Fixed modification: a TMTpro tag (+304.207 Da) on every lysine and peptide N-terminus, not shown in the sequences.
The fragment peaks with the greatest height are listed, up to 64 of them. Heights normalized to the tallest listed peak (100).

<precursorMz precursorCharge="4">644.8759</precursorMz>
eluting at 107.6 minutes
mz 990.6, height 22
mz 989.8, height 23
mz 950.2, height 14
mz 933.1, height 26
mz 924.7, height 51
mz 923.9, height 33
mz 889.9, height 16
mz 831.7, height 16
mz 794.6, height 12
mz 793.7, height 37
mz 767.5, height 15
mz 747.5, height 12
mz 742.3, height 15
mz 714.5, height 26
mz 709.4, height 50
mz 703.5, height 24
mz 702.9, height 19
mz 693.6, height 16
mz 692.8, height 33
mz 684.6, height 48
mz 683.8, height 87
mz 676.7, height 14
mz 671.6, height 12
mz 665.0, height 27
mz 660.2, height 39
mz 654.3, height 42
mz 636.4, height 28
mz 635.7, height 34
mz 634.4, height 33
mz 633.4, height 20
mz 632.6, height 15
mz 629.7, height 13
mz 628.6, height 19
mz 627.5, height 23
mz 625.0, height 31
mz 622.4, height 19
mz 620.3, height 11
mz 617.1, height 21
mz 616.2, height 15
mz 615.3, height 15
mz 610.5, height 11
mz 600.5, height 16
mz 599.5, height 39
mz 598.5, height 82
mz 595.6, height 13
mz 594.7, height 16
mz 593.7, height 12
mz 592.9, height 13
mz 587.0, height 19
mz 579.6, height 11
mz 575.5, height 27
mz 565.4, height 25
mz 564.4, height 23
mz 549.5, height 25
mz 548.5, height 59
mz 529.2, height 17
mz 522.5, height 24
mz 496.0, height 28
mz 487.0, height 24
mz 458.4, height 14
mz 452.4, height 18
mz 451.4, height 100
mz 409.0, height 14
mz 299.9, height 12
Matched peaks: y(1) +K 451.4; y(2) +N 565.4; y(8) 2+ 575.5; y(9) 2+ +V 625.0; y(11) 2+ +GV 702.9; y(12) 2+ +E 767.5; y(14) 2+ +GA 831.7; b(4) 703.5; b(10) 2+ 615.3; b(11) 2+ +V 665.0; b(12) 2+ +V 714.5; b(17) 2+ 950.2; y(1) isotope 452.4
Top candidate: ADLVIVGAEGVVEN(deam)GGIINK
Confidence: 80%
Not ruled out: anything else, 20%
Measured neutral mass: 2575.474 Da

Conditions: The sample is from Homo sapiens. Experimental condition: strain: HEK293T; material: cultured cells; extract: AHA-labelled newly synthesized proteins, streptavidin enrichment. Proteins were digested with trypsin. Fragmentation was carried out by CID, with Orbitrap Fusion Lumos as the instrument. Fragment m/z values are accurate only to about 0.5.